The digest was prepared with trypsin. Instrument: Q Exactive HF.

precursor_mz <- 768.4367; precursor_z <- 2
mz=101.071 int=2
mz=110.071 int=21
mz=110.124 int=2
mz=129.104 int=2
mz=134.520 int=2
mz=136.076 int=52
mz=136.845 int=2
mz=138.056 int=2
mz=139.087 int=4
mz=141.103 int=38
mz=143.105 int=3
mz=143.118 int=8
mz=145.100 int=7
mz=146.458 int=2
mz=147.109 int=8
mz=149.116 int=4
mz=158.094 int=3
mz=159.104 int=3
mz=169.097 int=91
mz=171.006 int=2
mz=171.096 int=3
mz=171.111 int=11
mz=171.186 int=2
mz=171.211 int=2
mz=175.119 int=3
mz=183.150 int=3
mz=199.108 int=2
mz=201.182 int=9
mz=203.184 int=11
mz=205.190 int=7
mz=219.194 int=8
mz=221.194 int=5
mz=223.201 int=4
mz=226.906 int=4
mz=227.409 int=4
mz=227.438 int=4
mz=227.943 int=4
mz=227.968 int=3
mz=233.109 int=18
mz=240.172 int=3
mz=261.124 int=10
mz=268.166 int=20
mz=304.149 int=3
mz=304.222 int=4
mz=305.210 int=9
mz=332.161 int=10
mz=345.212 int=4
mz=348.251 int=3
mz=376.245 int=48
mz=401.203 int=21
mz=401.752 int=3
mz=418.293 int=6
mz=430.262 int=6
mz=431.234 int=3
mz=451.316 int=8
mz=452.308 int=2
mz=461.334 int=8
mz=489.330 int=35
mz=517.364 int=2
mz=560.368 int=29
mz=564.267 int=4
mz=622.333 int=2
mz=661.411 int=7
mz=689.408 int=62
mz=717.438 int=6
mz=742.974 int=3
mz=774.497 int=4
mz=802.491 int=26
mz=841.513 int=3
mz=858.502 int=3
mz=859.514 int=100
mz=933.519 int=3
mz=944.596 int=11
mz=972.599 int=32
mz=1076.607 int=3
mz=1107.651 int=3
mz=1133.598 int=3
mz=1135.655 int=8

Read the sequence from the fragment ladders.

The neutral mass of the precursor (m/z 768.4367, 2+) is 1534.859 Da.

y ladder as read from the C-terminus, with water plus a proton (19.018) as the base:
y2 233.109: +214.091 = a gap consistent with D + V
y3 304.149: +71.040 = A
y4 401.203: +97.054 = P
y5 564.267: +163.064 = Y
Spacing between the final y ion and MH+: 971.60 = a gap, left open

The b ions, taken from the N-terminus, build up from a proton (1.007):
b1 376.245: +375.238 = A with the terminal +304.21
b2 489.330: +113.085 = L/I
b3 560.368: +71.038 = A
b4 689.408: +129.040 = E
b5 802.491: +113.083 = L/I
b6 859.514: +57.023 = G
b7 972.599: +113.085 = L/I
b8 1135.655: +163.056 = Y

Reading, N- to C-terminus: (+304.21)-ALAELGLYPA(214.091 Da) (unresolved stretches are given as masses). L is written for L/I.

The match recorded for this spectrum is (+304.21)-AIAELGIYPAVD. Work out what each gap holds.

Gap 214.091 -> VD (214.095)
Calculated mass 1534.855 Da; observed 1534.859 Da.

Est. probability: 99%
Ions assigned: imm Y = 136.076 | int PA-CO = 141.103 | int LG-CO = 143.118 | int PA = 169.097 | int LG = 171.111 | y2 = 233.109 | int YP = 261.124 | int PAV = 268.166 | y3 = 304.149 | tag ion = 305.210 | int YPA = 332.161 | a1 = 348.251 | b1 = 376.245 | y4 = 401.203 | a2 = 461.334 | b2 = 489.330 | b3 = 560.368 | y5 = 564.267 | a4 = 661.411 | b4 = 689.408 | a5 = 774.497 | b5 = 802.491 | b6-H2O = 841.513 | b6 = 859.514 | a7 = 944.596 | b7 = 972.599 | b8 = 1135.655